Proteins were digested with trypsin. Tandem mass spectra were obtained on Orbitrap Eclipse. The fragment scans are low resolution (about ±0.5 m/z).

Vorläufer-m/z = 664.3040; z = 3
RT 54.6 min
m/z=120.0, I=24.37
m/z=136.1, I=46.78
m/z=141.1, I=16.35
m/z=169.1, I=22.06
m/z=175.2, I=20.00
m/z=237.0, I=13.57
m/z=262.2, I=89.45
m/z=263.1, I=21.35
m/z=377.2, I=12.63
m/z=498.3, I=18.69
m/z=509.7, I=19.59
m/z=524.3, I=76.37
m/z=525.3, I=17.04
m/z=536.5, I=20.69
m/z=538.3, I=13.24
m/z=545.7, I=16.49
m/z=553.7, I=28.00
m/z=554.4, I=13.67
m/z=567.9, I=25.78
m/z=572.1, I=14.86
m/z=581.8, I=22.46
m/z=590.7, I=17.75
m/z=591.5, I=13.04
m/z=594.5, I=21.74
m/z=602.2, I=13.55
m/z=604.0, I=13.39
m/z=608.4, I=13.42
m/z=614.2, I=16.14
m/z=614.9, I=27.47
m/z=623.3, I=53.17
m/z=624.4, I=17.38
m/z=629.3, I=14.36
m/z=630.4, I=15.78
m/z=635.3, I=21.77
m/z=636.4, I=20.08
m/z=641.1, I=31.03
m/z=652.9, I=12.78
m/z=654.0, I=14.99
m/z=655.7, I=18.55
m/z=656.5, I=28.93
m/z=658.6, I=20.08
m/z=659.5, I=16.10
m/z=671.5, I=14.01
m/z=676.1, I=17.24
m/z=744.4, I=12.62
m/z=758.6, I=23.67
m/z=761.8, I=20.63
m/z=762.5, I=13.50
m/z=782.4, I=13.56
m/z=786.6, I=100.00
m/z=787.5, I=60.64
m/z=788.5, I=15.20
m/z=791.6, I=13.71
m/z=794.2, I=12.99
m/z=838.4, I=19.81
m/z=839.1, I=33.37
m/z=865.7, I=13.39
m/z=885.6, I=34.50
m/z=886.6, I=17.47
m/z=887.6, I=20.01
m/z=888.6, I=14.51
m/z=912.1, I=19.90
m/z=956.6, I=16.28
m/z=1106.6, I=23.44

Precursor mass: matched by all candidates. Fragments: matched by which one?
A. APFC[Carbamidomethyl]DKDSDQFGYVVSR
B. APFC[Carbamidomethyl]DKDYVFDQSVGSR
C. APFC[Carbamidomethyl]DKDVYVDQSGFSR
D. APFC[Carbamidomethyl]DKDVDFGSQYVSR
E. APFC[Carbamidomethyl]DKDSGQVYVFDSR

The answer is E, APFC[Carbamidomethyl]DKDSGQVYVFDSR.

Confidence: 0.99
What each peak is: imm(F) = 120.0; imm(Y) = 136.1; a2 = 141.1; b2 = 169.1; y1 = 175.2; y2 = 262.2; y3 = 377.2; y4 = 524.3; y4 isotope = 525.3; y5 = 623.3; y5 isotope = 624.4; y16 3+ = 641.1; prec-H2O 3+ = 658.6; y13 2+ = 758.6; y6 = 786.6; y6 isotope = 787.5; y14 2+ = 838.4; b15 2+ = 865.7; y7 = 885.6; y7 isotope = 886.6; y15 2+ = 912.1; b10 = 1106.6